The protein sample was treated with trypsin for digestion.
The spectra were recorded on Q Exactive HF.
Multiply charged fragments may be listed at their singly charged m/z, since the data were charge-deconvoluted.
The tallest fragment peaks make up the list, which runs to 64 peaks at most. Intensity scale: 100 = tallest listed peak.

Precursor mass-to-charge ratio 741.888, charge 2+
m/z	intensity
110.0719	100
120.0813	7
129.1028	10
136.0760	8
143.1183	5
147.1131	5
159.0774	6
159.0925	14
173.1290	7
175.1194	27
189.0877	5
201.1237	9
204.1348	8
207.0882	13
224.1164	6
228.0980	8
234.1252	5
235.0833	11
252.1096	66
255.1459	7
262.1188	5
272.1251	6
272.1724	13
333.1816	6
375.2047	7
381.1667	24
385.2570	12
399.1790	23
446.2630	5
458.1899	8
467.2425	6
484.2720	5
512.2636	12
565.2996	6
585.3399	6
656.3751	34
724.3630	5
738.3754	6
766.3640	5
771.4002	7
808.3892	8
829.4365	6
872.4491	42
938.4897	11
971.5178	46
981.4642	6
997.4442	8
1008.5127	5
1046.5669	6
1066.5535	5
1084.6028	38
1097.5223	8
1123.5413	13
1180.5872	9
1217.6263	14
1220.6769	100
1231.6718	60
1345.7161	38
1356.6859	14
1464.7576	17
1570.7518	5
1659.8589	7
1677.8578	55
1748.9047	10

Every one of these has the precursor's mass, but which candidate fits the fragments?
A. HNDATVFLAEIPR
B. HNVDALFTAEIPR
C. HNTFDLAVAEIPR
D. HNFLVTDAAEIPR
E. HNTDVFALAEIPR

Option D.

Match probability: 99%
Annotation: 110.0719 = imm(H) | 120.0813 = imm(F) | 173.1290 = int(VT-CO) | 175.1194 = y1 | 201.1237 = int(VT) | 224.1164 = a2 | 234.1252 = int(NF-CO) | 235.0833 = b2-NH3 | 252.1096 = b2 | 255.1459 = y2-NH3 | 262.1188 = int(NF) | 272.1251 = int(AAE) | 272.1724 = y2 | 375.2047 = int(NFL) | 381.1667 = b3-H2O | 385.2570 = y3 | 399.1790 = b3 | 484.2720 = a4 | 512.2636 = b4 | 585.3399 = y5 | 656.3751 = y6 | 771.4002 = y7 | 872.4491 = y8 | 971.5178 = y9 | 1084.6028 = y10 | 1231.6718 = y11 | 1345.7161 = y12